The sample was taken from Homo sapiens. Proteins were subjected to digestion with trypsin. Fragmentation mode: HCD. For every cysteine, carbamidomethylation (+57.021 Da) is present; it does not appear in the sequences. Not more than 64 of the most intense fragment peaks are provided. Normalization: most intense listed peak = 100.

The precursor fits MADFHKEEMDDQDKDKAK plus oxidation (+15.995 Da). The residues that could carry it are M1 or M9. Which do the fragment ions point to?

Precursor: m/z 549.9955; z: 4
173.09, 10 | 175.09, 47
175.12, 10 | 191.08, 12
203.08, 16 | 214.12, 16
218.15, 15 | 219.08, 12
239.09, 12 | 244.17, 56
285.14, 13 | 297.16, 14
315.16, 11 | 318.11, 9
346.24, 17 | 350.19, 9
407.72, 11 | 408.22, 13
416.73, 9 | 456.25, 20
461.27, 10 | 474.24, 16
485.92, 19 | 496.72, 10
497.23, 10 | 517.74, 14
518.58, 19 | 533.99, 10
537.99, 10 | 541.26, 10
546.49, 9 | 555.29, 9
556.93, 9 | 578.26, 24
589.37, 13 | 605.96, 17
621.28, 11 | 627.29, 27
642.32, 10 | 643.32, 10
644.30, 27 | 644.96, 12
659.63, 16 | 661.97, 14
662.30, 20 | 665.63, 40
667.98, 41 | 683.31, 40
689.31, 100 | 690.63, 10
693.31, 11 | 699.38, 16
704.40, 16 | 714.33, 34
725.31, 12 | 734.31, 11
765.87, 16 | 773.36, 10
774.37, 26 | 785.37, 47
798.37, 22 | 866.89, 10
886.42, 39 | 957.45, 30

With the modification at M9, the peptide reads MADFHKEEM(+15.99)DDQDKDKAK. Putting the modification on M9 matches y(15)^3+ at 627.29, y(16)^3+ at 665.63 and y(17)^3+ at 689.31; putting it on M1 does not.

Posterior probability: 99%
Identified fragments: {"175.09": "a(2)", "203.08": "b(2)", "218.15": "y(2)", "315.16": "int. DKA", "318.11": "b(3)", "346.24": "y(3)", "407.72": "y(7)-18^2+", "408.22": "y(7)-17^2+", "416.73": "y(7)^2+", "461.27": "y(4)", "474.24": "y(8)^2+", "533.99": "precursor-64^4+", "578.26": "y(14)^3+", "589.37": "y(5)", "627.29": "y(15)^3+", "665.63": "y(16)^3+", "689.31": "y(17)^3+", "704.40": "y(6)", "725.31": "y(12)-18^2+", "734.31": "y(12)^2+", "798.37": "y(13)^2+", "866.89": "y(14)^2+"}